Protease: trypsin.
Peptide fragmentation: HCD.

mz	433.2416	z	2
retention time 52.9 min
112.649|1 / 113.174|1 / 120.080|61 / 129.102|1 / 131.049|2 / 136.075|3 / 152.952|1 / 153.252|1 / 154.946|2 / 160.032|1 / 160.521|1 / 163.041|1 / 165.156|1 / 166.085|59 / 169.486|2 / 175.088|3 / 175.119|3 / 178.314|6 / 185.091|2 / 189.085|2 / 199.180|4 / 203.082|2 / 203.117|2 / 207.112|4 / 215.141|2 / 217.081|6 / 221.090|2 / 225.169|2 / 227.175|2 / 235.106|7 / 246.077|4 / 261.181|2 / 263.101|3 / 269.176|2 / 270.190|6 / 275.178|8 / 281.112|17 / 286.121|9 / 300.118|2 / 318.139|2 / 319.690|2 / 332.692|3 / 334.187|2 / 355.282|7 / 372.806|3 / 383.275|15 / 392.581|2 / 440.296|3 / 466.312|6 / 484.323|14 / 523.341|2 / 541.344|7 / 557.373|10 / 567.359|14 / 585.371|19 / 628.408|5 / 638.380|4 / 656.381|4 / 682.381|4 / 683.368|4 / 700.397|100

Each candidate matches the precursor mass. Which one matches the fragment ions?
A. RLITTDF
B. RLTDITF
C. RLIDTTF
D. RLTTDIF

Select A (RLITTDF).

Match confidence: 95%
Peak identities:
  120.080 Imm-F
  166.085 y1
  189.085 internal TD-28
  199.180 internal LI-28
  217.081 internal TD
  227.175 internal LI
  263.101 y2-18
  270.190 b2
  281.112 y2
  355.282 a3
  383.275 b3
  466.312 b4-18
  484.323 b4
  557.373 a5
  567.359 b5-18
  585.371 b5
  682.381 b6-18
  683.368 b6-17
  700.397 b6